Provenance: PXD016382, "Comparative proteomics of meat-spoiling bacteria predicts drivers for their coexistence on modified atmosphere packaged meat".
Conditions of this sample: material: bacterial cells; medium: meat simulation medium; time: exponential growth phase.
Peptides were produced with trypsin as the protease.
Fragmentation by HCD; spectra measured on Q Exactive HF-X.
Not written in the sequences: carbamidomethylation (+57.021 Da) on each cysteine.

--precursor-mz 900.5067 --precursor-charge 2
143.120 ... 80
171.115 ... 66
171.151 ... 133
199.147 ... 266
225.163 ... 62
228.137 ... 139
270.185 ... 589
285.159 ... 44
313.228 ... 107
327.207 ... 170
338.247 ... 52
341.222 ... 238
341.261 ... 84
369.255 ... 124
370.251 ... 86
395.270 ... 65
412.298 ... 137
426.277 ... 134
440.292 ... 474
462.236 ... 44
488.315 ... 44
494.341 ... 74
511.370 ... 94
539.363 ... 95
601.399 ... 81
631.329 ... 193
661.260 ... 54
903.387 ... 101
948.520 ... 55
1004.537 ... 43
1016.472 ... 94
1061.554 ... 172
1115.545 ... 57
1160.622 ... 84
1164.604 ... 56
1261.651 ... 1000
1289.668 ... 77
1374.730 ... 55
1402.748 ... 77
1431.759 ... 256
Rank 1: VVAVGLPSETMDLEIVK
P(correct): 0.99
Not ruled out: -
Calculated monoisotopic mass: 1798.9750 Da
Error: +13.2 ppm
Matched intensity: 68%
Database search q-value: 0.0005
Species: Carnobacterium divergens
Measured neutral mass: 1798.999 Da
Stretches of unproven order: S8-E9, T10-D12, E14-K17
Labelled peaks:
488.315,y4
601.399,y5
948.520,y8
1164.604,y10
1261.651,y11
631.329,y11++
1374.730,y12
1431.759,y13
199.147,b2
270.185,b3
369.255,b4
426.277,b5
539.363,b6
341.261,y3-H2O
171.151,a2
511.370,a6
143.120,internal-VA-CO
171.115,internal-VA
228.137,internal-AVG
327.207,internal-VAVG
341.222,internal-AVGL
661.260,internal-PSETMD